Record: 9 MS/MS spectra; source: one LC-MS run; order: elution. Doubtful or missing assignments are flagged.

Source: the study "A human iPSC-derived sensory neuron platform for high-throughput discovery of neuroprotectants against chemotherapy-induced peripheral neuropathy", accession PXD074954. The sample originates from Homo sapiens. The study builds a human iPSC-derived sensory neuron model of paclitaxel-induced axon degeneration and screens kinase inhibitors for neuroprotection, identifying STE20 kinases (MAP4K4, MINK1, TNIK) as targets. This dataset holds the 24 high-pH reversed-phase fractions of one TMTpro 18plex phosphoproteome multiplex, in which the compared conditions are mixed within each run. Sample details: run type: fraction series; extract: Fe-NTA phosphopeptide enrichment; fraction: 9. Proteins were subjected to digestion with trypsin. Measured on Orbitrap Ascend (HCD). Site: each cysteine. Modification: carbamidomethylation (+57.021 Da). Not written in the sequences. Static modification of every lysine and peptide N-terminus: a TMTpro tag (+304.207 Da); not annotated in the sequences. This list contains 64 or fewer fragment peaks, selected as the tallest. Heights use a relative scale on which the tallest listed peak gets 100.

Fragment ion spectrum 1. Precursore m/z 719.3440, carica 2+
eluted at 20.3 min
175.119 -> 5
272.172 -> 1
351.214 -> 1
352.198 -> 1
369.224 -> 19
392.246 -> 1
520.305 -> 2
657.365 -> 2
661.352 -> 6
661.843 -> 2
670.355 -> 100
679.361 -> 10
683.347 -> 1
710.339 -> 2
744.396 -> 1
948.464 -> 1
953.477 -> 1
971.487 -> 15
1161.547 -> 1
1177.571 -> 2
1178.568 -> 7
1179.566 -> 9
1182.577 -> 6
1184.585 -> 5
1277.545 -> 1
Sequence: SGAHSSAS[+79.9663]PPR, good, 90% or SGAHSS[+79.9663]ASPPR, speculative, 10%
Calculated mass: 1436.6734 Da
Error: +0.0 ppm
Residues whose order the peaks leave open: G2-A3, S6-S8
Peak labels under the best match: 670.355 prec-H3PO4²⁺, 369.224 y3, 971.487 b8-H3PO4, 175.119 y1, 657.365 b4, 520.305 b3, 710.339 prec-H2O²⁺, 744.396 b5, 392.246 b1, 351.214 y3-H2O, 683.347 y7-H3PO4, 948.464 y10-H3PO4, 352.198 y3-NH3, 272.172 y2

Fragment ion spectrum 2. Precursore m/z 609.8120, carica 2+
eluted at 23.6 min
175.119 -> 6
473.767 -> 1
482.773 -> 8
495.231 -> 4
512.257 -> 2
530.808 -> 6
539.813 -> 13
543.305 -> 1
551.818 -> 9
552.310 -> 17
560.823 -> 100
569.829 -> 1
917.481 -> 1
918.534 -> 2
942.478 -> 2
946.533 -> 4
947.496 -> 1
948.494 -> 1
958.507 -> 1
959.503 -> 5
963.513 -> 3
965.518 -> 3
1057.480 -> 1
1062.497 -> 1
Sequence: S[+79.9663]SLSRER, speculative, 25% or SSLS[+79.9663]RER, speculative, 15% or SS[+79.9663]LSRER, speculative, 15% or something unlisted, tentative, 45%
Peak labels under the best match: 560.823 prec-H3PO4²⁺, 175.119 y1, 946.533 b6-H3PO4, 473.767 b6-H3PO4²⁺

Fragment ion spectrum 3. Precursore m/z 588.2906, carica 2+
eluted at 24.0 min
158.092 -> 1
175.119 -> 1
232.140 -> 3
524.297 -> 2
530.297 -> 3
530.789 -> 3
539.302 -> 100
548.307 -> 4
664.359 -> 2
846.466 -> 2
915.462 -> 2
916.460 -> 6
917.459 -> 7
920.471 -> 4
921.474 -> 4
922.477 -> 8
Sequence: SSGQLS[+79.9663]GR, good, 85% or something unlisted, speculative, 15%
Calculated mass: 1174.5668 Da
Error: -0.1 ppm
Residues whose order the peaks leave open: S1-Q4, L5-S6
Peak labels: 539.302 prec-H3PO4²⁺, 232.140 y2, 664.359 b4, 846.466 b6-H3PO4, 158.092 y1-NH3, 175.119 y1

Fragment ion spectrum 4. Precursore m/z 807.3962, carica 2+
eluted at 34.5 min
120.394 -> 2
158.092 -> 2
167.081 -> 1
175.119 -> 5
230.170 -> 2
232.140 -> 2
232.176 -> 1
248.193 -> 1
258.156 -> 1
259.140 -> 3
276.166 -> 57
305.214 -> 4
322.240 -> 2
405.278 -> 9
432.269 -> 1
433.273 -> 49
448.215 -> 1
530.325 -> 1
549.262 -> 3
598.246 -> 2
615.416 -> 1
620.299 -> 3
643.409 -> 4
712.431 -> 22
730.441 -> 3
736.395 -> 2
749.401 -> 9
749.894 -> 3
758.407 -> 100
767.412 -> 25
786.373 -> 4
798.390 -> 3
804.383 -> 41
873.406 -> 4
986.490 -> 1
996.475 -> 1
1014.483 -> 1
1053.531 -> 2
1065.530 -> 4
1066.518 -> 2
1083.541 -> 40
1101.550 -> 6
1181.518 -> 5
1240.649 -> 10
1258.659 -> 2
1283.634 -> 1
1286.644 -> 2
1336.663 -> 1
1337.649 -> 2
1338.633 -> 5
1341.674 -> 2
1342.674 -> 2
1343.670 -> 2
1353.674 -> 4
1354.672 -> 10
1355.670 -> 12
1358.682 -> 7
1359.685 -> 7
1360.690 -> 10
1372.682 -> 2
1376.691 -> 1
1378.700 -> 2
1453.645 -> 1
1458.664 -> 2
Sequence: QPLS[+79.9663]PSATGDTR, firm, 98%
Calculated mass: 1612.7783 Da
Error: -0.3 ppm
Residues whose order the peaks leave open: P5-S6, G9-D10
Peak labels: 758.407 prec-H3PO4²⁺, 276.166 y2, 433.273 b1, 804.383 y8, 1083.541 y11-H3PO4, 712.431 b4-H3PO4, 1240.649 b10-H3PO4, 405.278 a1, 175.119 y1, 1181.518 y11, 1338.633 b10, 873.406 y9-H3PO4, 305.214 whole tag, 643.409 b3, 1065.530 b7, 786.373 y8-H2O, 798.390 prec-H2O²⁺, 549.262 y5, 620.299 y6, 259.140 y2-NH3, 158.092 y1-NH3, 615.416 a3, 448.215 y4, 986.490 y10-H3PO4, 258.156 y2-H2O, 530.325 b2

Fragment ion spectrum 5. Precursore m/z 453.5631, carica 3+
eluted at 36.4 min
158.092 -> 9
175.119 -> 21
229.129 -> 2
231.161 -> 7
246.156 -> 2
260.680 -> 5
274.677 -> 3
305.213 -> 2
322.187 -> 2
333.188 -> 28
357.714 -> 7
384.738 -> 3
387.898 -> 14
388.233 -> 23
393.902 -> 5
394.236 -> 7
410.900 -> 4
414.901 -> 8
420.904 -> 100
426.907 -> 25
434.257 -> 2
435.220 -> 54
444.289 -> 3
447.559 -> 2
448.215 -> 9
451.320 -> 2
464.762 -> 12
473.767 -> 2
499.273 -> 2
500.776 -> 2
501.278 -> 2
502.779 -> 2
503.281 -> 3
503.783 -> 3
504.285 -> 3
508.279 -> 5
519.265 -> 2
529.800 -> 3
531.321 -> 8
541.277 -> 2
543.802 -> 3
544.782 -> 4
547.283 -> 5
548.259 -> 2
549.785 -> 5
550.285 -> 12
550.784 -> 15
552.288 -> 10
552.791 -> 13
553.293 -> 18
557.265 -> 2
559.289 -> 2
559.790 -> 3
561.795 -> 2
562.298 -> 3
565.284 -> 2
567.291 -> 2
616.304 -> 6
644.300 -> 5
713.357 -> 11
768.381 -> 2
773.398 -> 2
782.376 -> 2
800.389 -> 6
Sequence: RSPS[+79.9663]VDSAR, firm, 99%
Calculated mass: 1357.6676 Da
Error: -0.1 ppm
Residues whose order the peaks leave open: P3-S4
Peak labels: 420.904 prec-H3PO4³⁺, 333.188 y3, 175.119 y1, 464.762 b6-H3PO4²⁺, 713.357 y7-H3PO4, 158.092 y1-NH3, 448.215 y4, 531.321 b2-NH3, 357.714 b4-H3PO4²⁺, 231.161 b1²⁺, 800.389 y8-H3PO4, 616.304 y6-H3PO4, 508.279 b7-H3PO4²⁺, 547.283 y5, 274.677 b2²⁺, 543.802 b8-H3PO4²⁺, 305.213 whole tag, 246.156 y2, 447.559 prec-H2O³⁺, 229.129 y2-NH3, 557.265 b7²⁺, 548.259 b7-H2O²⁺

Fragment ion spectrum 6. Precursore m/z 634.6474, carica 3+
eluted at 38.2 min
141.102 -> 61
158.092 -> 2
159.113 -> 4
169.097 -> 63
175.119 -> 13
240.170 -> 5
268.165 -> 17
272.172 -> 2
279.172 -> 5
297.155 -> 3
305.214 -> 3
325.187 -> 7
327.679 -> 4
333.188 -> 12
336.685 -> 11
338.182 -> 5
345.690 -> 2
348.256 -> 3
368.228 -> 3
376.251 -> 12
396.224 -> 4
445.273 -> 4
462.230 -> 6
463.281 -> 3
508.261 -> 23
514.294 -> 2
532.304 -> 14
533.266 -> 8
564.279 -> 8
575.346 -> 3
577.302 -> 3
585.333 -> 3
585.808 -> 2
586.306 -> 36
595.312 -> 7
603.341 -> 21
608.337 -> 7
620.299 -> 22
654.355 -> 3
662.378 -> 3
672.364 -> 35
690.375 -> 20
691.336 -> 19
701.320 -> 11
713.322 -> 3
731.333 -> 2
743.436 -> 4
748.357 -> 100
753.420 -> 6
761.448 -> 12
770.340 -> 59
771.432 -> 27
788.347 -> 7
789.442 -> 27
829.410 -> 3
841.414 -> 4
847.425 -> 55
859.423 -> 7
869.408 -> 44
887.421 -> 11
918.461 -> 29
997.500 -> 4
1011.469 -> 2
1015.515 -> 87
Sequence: ASS[+79.9663]ASVPAVGASAEGTR, good, 90% or AS[+79.9663]SASVPAVGASAEGTR, speculative, 10%
Calculated mass: 1900.9216 Da
Error: -0.7 ppm
Residues whose order the peaks leave open: S3-A4, G15-T16
Peak labels under the best match: 748.357 y8, 1015.515 y11, 169.097 int PA, 141.102 int PA-CO, 770.340 b5-H2O, 847.425 y9, 869.408 b6-H2O, 918.461 y10, 789.442 b6-H3PO4, 508.261 y11²⁺, 620.299 y6, 603.341 b4-H3PO4, 690.375 b5-H3PO4, 691.336 y7, 268.165 int VPA, 532.304 b3-H3PO4, 175.119 y1, 333.188 y3, 376.251 b1, 701.320 b4, 887.421 b6, 533.266 y5, 788.347 b5, 325.187 int PAVG, 859.423 a6, 462.230 y4, 445.273 b2-H2O, 997.500 y11-H2O, 396.224 int PAVGA, 829.410 y9-H2O, 348.256 a1, 305.214 whole tag, 463.281 b2, 158.092 y1-NH3, 731.333 y8-NH3

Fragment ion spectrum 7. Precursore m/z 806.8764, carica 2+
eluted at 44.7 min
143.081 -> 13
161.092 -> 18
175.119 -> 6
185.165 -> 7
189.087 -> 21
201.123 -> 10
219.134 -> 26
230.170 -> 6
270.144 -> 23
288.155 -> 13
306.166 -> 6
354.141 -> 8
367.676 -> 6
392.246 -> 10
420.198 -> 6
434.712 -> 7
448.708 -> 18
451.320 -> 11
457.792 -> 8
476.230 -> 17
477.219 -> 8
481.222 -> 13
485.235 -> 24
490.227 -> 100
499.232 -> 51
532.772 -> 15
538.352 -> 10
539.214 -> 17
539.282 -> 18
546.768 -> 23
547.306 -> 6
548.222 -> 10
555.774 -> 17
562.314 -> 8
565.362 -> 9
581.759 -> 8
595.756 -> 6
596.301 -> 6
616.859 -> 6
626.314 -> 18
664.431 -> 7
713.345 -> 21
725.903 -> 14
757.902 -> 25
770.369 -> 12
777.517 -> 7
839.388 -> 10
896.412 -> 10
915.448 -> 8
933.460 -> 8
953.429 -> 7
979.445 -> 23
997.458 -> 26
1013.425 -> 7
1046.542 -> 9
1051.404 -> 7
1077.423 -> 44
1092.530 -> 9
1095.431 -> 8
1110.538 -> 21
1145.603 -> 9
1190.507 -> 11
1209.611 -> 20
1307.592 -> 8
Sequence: SM[+15.9949]SSGS[+79.9663]GTLVSTV, firm, 99%
Calculated mass: 1611.7388 Da
Error: -0.3 ppm
Residues whose order the peaks leave open: S6-T8, L9-V10, T12-V13
Peak labels: 1077.423 b8-H2O, 219.134 y2, 997.458 b8-H3PO4, 1110.538 b9-H3PO4, 713.345 b4, 1209.611 b10-H3PO4, 626.314 b3, 539.282 b2, 288.155 y3-H2O, 770.369 b5, 1190.507 b9-H2O, 201.123 y2-H2O, 392.246 b1, 839.388 b6-H3PO4, 896.412 b7-H3PO4, 1095.431 b8, 562.314 b3-CH4SO, 1307.592 b10, 306.166 y3

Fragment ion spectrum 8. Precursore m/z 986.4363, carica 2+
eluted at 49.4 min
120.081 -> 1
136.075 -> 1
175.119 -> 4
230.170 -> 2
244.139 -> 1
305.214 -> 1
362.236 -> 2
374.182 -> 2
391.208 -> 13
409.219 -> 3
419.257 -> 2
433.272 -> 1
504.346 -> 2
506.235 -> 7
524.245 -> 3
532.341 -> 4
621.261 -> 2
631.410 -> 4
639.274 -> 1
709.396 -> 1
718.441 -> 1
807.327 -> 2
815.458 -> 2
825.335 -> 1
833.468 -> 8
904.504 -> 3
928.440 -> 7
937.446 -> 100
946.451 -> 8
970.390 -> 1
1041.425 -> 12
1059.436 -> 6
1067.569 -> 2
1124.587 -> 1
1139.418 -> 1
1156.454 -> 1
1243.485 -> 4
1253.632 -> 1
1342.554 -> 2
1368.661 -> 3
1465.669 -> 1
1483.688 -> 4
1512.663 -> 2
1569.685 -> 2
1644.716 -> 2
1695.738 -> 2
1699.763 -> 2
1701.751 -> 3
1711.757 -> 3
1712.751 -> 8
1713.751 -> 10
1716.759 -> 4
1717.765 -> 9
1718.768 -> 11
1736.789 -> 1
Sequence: GGLVSDAYGEDDFS[+79.9663]R, firm, 99%
Calculated mass: 1970.8584 Da
Error: -0.2 ppm
Residues whose order the peaks leave open: F13-S14
Peak labels: 937.446 prec-H3PO4²⁺, 391.208 y3-H3PO4, 1041.425 y9-H3PO4, 833.468 b6, 506.235 y4-H3PO4, 532.341 b3, 1483.688 b12, 175.119 y1, 631.410 b4, 1243.485 y11-H3PO4, 1368.661 b11, 904.504 b7, 1067.569 b8, 815.458 b6-H2O, 1342.554 y12-H3PO4, 419.257 b2, 504.346 a3, 621.261 y5-H3PO4, 1512.663 y14-H3PO4, 362.236 b1, 1699.763 b14-H3PO4, 807.327 y7-H3PO4, 1253.632 b10, 718.441 b5, 120.081 Imm-F, 1124.587 b9, 1465.669 b12-H2O, 244.139 y2-H3PO4, 305.214 whole tag, 136.075 Imm-Y, 1156.454 y10-H3PO4, 970.390 y8-H3PO4

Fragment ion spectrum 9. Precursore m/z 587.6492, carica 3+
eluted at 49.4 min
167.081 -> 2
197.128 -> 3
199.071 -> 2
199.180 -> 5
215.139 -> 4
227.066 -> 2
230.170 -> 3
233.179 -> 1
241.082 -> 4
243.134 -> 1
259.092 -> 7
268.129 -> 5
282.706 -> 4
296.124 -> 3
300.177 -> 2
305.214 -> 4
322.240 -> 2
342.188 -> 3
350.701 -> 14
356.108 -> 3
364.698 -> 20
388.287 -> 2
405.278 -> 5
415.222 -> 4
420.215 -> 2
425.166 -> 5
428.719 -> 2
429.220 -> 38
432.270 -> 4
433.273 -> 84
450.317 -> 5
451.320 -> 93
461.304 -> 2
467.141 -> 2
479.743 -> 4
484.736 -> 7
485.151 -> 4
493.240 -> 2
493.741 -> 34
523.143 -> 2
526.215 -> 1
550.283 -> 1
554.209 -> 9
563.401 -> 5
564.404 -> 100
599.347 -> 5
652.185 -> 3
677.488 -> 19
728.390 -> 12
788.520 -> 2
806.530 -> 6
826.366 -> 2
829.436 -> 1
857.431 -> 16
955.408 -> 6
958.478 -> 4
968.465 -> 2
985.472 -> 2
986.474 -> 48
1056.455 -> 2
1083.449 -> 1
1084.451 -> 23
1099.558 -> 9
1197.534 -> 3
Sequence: QPS[+79.9663]EEEIIK, good, 95%
Calculated mass: 1759.9254 Da
Error: +0.2 ppm
Residues whose order the peaks leave open: P2-E4
Peak labels: 564.404 y2, 451.320 y1, 433.273 b1, 986.474 b6-H3PO4, 1084.451 b6, 677.488 y3, 857.431 b5-H3PO4, 728.390 b4-H3PO4, 1099.558 b7-H3PO4, 259.092 int EE, 806.530 y4, 955.408 b5, 405.278 a1, 599.347 b3-H3PO4, 305.214 whole tag, 215.139 int EI-CO, 241.082 int EE-H2O, 282.706 y2²⁺, 1197.534 b7, 652.185 int PS[+79.9663]EEE, 826.366 b4, 523.143 int PS[+79.9663]EE, 788.520 y4-H2O, 1056.455 a6, 243.134 int EI